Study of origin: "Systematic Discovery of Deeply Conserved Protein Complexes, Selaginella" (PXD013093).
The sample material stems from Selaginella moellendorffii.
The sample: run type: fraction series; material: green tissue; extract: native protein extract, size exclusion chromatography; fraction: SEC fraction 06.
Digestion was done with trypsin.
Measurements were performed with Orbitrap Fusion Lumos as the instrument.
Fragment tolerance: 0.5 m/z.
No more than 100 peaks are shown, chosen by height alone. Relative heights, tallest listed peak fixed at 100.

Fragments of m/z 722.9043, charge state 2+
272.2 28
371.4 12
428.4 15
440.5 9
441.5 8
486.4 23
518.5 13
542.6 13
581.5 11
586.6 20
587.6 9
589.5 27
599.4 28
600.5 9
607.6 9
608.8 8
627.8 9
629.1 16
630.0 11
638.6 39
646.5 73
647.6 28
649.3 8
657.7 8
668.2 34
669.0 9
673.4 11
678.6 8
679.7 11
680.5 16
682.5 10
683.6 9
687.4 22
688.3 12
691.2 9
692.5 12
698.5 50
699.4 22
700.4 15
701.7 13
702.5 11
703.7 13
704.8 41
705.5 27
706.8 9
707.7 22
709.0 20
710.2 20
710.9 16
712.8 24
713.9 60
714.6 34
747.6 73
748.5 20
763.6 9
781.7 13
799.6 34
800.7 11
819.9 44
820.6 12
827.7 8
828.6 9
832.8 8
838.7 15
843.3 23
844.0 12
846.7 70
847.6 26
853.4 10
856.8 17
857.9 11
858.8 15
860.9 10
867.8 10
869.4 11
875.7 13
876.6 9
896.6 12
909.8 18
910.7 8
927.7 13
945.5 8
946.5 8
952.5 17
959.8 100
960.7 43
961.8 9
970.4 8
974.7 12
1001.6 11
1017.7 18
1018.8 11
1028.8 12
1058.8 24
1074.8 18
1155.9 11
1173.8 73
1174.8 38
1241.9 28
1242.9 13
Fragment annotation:
- 486.4: b5
- 518.5: y6
- 581.5: b6-H2O
- 586.6: y13++
- 589.5: y7
- 599.4: b6
- 600.5: b6 iso1
- 646.5: y8
- 647.6: y8 iso1
- 680.5: b7-H2O
- 698.5: b7
- 699.4: b7 iso1
- 713.9: precursor-H2O++
- 747.6: y9
- 748.5: y9 iso1
- 799.6: b8
- 800.7: b8 iso1
- 846.7: y10
- 847.6: y10 iso1
- 927.7: b10
- 959.8: y11
- 960.7: y11 iso1
- 1028.8: b11
- 1058.8: y12
- 1241.9: b14
- 1242.9: b14 iso1
Suggested sequence: TGDLVLVTGATGGVGK (firm)
Chemical formula: C62H109N17O22 | Theoretical neutral mass: 1443.7933 Da | Precursor error: +0.5 ppm | Backbone bonds with an ion: 10 of 15 | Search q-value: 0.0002 | Protein: NAD(P)-binding domain-containing protein (SELMODRAFT_170011, D8RBS4) | Measured neutral mass: 1443.794 Da | Order taken from the database: T1-D3, G12-V14, G15-K16